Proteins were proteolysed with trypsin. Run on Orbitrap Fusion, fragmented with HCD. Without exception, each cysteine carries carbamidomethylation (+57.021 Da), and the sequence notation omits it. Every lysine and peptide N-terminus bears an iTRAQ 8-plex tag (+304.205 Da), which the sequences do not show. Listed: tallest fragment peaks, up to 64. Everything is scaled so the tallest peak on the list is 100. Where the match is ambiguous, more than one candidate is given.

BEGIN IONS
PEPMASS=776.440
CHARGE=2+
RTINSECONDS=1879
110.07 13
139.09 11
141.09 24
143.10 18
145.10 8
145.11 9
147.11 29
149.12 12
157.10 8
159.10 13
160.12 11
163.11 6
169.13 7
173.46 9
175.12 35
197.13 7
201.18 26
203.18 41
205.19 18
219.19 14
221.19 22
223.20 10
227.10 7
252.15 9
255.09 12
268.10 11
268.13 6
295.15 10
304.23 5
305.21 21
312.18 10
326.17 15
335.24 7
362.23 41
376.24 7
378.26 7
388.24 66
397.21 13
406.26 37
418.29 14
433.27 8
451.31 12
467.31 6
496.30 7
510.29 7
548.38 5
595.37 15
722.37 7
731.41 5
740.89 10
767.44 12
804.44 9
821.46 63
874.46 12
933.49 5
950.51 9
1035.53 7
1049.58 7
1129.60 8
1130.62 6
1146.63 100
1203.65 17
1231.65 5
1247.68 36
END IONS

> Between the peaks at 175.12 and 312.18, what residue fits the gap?
The residue mass of histidine (H) is 137.06, which matches the gap of 137.06.

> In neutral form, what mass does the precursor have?
The calculation (m/z − 1.00728) × 2 returns 1550.865 Da.

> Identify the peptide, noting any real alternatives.
1. TPVEPEVAIHR [0.99]

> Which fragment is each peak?
1146.63  y10
821.46  y7
175.12  y1
595.37  y5
326.17  internal PVE
110.07  Imm-H
397.21  internal PEVA
767.44  parent-18(2+)
312.18  y2
295.15  y2-17
950.51  y8
804.44  y7-17
1129.60  y10-17
1049.58  y9
496.30  y4
510.29  internal PEVAI
933.49  y8-17

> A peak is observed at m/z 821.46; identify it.
It is y7 at m/z 821.46: the last 7 residues (PEVAIHR), charge 1+.